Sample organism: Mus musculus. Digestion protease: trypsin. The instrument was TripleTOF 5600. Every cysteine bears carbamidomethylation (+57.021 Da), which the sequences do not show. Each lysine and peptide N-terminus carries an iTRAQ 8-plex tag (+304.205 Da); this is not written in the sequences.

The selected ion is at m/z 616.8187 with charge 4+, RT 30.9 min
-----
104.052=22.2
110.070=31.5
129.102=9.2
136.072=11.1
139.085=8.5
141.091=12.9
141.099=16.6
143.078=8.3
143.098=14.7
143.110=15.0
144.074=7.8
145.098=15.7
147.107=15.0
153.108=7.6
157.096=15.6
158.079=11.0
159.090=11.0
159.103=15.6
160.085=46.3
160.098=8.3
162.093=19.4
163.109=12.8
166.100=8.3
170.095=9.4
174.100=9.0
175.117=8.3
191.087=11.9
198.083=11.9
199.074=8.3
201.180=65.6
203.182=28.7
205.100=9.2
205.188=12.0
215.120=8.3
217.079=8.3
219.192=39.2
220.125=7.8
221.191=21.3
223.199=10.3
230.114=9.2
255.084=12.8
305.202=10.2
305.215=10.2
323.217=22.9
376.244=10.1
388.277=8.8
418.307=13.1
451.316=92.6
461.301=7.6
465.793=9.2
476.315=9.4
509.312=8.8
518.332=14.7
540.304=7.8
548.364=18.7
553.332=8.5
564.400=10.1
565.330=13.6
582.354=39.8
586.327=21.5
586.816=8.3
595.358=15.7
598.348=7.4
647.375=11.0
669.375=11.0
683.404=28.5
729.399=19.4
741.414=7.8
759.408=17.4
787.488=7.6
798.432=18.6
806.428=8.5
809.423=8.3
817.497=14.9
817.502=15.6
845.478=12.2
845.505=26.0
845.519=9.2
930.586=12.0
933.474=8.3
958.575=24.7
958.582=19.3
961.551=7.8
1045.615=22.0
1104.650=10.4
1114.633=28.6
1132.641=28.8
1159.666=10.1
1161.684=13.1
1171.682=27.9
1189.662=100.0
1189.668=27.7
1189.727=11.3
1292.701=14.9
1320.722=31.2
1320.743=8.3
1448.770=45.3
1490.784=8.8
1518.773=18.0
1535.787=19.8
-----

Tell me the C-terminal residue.
K (lysine).

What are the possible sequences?
1) GRPMVISSGMQSMDTMK (0.99)

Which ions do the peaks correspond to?
104.052: imm. M, 451.316: y1, 518.332: b2, 565.330: y2-NH3, 582.354: y2, 586.327: b9-H2O^2, 586.816: b9-NH3^2, 683.404: y3, 729.399: b4-NH3, 759.408: b12-H2O^2, 798.432: y4, 817.502: a5, 845.505: b5, 930.586: a6, 958.582: b6, 1045.615: b7, 1104.650: a8, 1114.633: b8-H2O, 1132.641: b8, 1189.668: b9, 1320.722: b10, 1448.770: b11, 1518.773: b12-NH3, 1535.787: b12

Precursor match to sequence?
We calculate m/z 616.8215, so the error is -4.5 ppm.